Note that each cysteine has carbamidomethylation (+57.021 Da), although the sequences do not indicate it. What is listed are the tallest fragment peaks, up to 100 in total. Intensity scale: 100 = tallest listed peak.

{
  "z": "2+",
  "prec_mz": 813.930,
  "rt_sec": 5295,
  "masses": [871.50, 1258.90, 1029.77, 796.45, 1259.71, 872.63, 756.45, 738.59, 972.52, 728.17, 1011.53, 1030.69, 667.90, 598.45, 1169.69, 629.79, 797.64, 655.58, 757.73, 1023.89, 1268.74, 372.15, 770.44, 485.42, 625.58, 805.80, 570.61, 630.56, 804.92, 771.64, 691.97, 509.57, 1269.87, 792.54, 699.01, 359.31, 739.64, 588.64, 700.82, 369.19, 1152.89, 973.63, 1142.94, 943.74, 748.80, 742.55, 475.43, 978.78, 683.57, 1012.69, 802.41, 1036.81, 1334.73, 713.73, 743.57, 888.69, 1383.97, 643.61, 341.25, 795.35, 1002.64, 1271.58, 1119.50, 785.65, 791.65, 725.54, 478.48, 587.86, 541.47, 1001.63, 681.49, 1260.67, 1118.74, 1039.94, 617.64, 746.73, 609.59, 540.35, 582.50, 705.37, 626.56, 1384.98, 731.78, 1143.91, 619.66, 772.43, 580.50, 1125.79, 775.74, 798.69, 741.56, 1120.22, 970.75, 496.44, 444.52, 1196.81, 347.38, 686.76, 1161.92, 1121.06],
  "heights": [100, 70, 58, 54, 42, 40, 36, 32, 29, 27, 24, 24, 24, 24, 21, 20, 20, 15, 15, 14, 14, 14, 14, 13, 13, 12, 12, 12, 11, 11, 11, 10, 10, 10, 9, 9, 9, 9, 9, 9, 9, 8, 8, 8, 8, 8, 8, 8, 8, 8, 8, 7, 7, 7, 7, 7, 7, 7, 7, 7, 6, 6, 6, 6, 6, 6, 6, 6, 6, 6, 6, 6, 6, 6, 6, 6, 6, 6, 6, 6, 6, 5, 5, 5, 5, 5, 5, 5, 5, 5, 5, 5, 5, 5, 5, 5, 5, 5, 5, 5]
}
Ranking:
  LLEELGTPWLQDGR	very strong
Modified residues: none
Calculated monoisotopic mass: 1625.8413 Da
Source protein: Uncharacterized protein (MXAN_3025, Q1D7Y9)
Position in protein: 541-554
Stretches of unproven order: L2-E4, P8-W9, D12-R14
Interpreted peaks: 347.38 y3 | 475.43 y4 | 588.64 y5 | 871.50 y7 | 972.52 y8 | 1029.77 y9 | 757.73 y13++ | 485.42 b4 | 598.45 b5 | 655.58 b6 | 756.45 b7 | 1152.89 b10 | 580.50 b5-H2O | 738.59 b7-H2O | 1011.53 y9-H2O or a9 | 804.92 precursor-H2O++ | 739.64 b7-H2O 13C | 872.63 y7 13C | 973.63 y8 13C | 1030.69 y9 13C

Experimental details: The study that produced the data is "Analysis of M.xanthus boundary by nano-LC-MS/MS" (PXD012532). This one is from Myxococcus xanthus DK 1622. Sample details: strain: DK1622; material: colony cells from interaction zone; medium: CTT agar (1.5%); pairing: wild type with wild type (non-boundary); genotype: wild type. Enzyme: trypsin. Peptides were fragmented with CID and the spectra were recorded on LTQ Orbitrap Velos. Low-resolution MS/MS; allow 0.5 m/z on fragment masses.